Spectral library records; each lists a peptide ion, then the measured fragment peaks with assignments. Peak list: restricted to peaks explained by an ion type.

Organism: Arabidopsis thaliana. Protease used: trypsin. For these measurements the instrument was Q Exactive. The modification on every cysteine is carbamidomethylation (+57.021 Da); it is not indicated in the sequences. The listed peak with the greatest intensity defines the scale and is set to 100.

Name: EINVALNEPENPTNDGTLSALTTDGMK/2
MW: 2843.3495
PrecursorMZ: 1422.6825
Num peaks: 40
214.118 9 int(NV)
228.134 5 int(IN)
244.092 5 int(NE)
285.156 7 int(NVA)
335.173 26 y3
339.165 21 b3-H2O
341.144 7 int(NEP)
357.175 37 b3
398.239 7 int(INVA)
428.252 8 a4
438.233 21 b4-H2O
450.202 7 y4
456.246 24 b4
509.270 22 b5-H2O
510.258 9 b5-NH3
527.282 39 b5
551.247 8 y5
640.365 18 b6
652.295 34 y6
765.384 23 y7
836.415 16 y8
865.441 18 b8-H2O
866.430 10 b8-NH3
883.447 39 b8
923.443 36 y9
981.458 17 y19(2+)
1036.541 9 y10
1194.604 45 y12
1309.628 18 y13
1518.709 6 b14-NH3
1621.770 77 y16
1735.797 29 y17
1944.872 17 y19-NH3
1961.922 100 y19
2072.963 6 y20-H2O
2073.903 8 y20-NH3
2090.950 18 y20
2204.990 23 y21
2318.050 7 y22
2319.068 14 y22 iso1
Reliability: very strong